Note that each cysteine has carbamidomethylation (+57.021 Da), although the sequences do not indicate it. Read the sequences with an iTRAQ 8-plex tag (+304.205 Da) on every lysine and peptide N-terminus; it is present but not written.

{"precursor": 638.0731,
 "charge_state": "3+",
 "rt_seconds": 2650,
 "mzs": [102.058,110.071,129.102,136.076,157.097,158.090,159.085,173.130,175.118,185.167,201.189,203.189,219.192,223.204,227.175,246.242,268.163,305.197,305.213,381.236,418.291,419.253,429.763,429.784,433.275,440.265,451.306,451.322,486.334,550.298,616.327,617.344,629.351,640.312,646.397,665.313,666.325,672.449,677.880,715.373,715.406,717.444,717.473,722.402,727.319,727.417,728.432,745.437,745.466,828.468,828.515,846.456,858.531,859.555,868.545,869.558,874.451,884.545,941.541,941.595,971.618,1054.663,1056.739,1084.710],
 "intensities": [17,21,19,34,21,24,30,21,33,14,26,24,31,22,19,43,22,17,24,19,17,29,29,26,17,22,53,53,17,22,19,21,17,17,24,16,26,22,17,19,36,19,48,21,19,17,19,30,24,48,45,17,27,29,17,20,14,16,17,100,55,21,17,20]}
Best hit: RGQVLILLVEQALR 95%
Molecular formula: C79[13C]7H154N25[15N]O22
Theoretical neutral mass: 1911.1936 Da
Bond coverage: 7 of 13
Protein match: NBAS subunit of NRZ tethering complex (NBAS, A0ABI7XAN0)
Protein positions: 1307-1320
Organism: Felis catus
Identified fragments: y1 (175.118), y6 (715.406), y8 (941.595), y9 (1054.663), b3 (646.397), b4 (745.466), b5 (858.531), b5²⁺ (429.784), b6 (971.618), b7 (1084.710), b13²⁺ (869.558), y1-NH3 (158.090), y13-H2O²⁺ (717.444), b4-NH3 (728.432), a4 (717.473), cleaved tag (305.213)

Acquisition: Origin (species): Felis catus. Sample conditions: time: 7 days post-infection. Digestion protease: trypsin. Acquisition was done on TripleTOF 5600.